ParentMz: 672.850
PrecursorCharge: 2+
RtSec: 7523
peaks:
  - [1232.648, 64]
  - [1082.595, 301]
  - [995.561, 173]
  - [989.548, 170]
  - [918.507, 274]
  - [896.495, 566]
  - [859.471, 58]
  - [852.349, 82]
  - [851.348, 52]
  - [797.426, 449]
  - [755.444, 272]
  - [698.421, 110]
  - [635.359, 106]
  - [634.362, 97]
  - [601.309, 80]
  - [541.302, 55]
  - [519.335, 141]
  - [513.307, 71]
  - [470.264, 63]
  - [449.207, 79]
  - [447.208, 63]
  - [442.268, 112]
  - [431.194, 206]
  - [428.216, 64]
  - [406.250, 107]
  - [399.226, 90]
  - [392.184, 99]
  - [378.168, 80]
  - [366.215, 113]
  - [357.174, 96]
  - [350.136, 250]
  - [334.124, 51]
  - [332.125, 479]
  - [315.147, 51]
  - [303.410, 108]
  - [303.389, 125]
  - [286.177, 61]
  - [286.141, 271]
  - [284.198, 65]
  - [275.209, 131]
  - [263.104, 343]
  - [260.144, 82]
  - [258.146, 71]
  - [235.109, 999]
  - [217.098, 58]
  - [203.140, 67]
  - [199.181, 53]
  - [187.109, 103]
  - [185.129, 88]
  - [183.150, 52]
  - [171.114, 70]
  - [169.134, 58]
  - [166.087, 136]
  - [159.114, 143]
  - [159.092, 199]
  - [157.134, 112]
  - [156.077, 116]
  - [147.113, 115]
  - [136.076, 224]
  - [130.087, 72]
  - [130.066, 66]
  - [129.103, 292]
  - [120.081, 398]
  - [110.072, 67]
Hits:
1. DFSVVYDLMKK: 99%
Modifications: none; Formula: C62H97N13O18S; Theoretical neutral mass: 1343.6795 Da; Intensity explained: 61%; Cleavages seen: 9 of 10; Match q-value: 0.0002; Neutral mass: 1343.685 Da
Marked peaks: 147.113 (y1+) | 275.209 (y2+) | 406.250 (y3+) | 519.335 (y4+) | 634.362 (y5+) | 797.426 (y6+) | 896.495 (y7+) | 995.561 (y8+) | 1082.595 (y9+) | 263.104 (b2+) | 350.136 (b3+) | 449.207 (b4+) | 129.103 (y1-H2O+) | 130.087 (y1-NH3+) | 332.125 (b3-H2O+) | 431.194 (b4-H2O+) | 235.109 (a2+) | 159.114 (int(SV-CO)) | 187.109 (int(SV)) | 260.144 (int(MK)) | 286.177 (int(SVV)) | 378.168 (int(VYD)) | 392.184 (int(YDL)) | 120.081 (Imm-F) | 136.076 (Imm-Y)

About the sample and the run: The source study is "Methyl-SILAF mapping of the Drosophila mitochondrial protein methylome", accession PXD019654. The sample was prepared from Drosophila melanogaster. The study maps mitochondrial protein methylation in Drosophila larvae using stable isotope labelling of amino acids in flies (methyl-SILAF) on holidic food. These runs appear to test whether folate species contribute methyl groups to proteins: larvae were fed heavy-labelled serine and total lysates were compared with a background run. Peptides were generated by digestion with trypsin. Ion dissociation was performed by HCD.